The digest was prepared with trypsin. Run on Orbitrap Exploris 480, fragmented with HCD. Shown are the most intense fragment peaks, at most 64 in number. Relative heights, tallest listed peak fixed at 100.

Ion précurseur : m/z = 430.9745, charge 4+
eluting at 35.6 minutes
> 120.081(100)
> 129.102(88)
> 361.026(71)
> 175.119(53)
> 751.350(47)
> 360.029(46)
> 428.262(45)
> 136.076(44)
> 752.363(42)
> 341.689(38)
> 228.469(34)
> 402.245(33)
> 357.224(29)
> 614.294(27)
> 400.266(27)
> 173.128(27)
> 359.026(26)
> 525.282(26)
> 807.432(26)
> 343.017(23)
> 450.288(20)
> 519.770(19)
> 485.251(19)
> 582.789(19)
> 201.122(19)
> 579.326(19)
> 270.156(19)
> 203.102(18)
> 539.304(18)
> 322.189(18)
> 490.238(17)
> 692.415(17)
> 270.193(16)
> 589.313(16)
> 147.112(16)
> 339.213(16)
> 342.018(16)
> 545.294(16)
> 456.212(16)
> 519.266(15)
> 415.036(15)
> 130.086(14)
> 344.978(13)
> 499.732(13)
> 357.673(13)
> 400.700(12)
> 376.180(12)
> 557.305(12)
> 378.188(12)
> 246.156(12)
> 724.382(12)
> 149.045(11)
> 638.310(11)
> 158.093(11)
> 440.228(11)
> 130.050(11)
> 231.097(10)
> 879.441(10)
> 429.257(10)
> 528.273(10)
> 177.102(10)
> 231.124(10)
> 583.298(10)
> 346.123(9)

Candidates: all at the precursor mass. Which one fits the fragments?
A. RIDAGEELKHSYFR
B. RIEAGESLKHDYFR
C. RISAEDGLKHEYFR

Final answer: C, RISAEDGLKHEYFR.

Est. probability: 99%
Fragment assignments:
- imm F, 120.081
- y1, 175.119
- y5, 751.350
- b4, 428.262
- imm Y, 136.076
- b3, 357.224
- y4, 614.294
- a4, 400.266
- y8++, 525.282
- y3, 485.251
- y9++, 582.789
- y2, 322.189
- b2, 270.193
- b3-H2O, 339.213
- b10-H2O++, 545.294
- y5++, 376.180
- b5, 557.305
- y10-H2O++, 638.310
- y1-NH3, 158.093
- y6++, 440.228
- y6, 879.441